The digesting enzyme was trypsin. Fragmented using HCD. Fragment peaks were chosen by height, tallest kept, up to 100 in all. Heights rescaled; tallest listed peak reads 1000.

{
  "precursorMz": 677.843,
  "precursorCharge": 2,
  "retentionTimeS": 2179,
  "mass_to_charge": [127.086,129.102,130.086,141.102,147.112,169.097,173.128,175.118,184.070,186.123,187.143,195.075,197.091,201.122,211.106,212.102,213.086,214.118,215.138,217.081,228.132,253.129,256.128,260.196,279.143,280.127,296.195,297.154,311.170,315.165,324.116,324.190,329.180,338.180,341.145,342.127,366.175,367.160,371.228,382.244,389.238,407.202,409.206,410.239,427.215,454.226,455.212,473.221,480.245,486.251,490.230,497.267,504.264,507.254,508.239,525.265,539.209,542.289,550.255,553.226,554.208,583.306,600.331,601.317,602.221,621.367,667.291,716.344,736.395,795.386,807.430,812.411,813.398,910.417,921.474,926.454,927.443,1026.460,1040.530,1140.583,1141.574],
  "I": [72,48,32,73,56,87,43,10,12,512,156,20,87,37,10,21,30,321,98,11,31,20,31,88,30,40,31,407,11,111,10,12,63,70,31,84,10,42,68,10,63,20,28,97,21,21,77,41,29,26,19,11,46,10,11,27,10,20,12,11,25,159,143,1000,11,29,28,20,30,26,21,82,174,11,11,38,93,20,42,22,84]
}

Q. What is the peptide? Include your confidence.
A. NVTLNPDPN(+0.98)EIK
Confidence: 0.99
Runners-up: none in contention

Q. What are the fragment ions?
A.
147.112  y1 +K
260.196  y2 +I
389.238  y3 +E
504.264  y4 +N(+0.98)
601.317  y5 +P
716.344  y6 +D
813.398  y7 +P
407.202  y7 2+
927.443  y8 +N
1040.530  y9 +L
1141.574  y10 +T
214.118  b2 +NV
315.165  b3 +T
542.289  b5 +LN
129.102  y1-H2O
130.086  y1-NH3
371.228  y3-H2O
486.251  y4-H2O
583.306  y5-H2O
795.386  y7-H2O
910.417  y8-NH3
197.091  b2-NH3
297.154  b3-H2O
410.239  b4-H2O
525.265  b5-NH3
186.123  a2
173.128  VT-CO internal
187.143  TL-CO internal
201.122  VT internal
212.102  NP internal
213.086  PD internal
215.138  TL internal
228.132  LN internal
311.170  TLN-H2O internal
324.116  PN(+0.98)E-H2O internal
329.180  TLN internal
342.127  PN(+0.98)E internal
455.212  PN(+0.98)EI internal
554.208  PDPN(+0.98)E internal
667.291  PDPN(+0.98)EI internal

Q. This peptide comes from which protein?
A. Isopentenyl-diphosphate Delta-isomerase 1 (IDI1, Q13907), residues 158 to 169.

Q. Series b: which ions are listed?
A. b2, b3 and b5.